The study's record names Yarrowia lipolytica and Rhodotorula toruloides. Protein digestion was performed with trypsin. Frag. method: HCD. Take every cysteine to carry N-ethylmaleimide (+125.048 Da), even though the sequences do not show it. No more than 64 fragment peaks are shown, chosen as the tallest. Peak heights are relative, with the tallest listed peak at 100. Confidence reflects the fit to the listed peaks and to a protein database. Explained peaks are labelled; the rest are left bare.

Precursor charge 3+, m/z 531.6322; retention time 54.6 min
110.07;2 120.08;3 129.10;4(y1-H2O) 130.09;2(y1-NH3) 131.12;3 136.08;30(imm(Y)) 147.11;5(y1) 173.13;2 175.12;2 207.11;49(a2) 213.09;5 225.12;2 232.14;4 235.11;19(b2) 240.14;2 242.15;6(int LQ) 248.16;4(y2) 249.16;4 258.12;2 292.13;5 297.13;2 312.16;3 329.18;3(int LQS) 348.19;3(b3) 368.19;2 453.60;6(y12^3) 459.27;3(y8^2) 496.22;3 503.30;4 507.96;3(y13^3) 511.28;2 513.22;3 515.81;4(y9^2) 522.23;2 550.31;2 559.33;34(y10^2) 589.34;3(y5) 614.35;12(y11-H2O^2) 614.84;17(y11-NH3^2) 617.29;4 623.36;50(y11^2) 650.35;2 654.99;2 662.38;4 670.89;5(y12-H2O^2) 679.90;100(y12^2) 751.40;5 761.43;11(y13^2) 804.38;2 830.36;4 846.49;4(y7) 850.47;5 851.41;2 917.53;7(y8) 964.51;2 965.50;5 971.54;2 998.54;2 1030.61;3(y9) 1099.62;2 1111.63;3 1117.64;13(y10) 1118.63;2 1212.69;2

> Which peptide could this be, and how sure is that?
AYLQSLATRPMLTK (confidence 99%)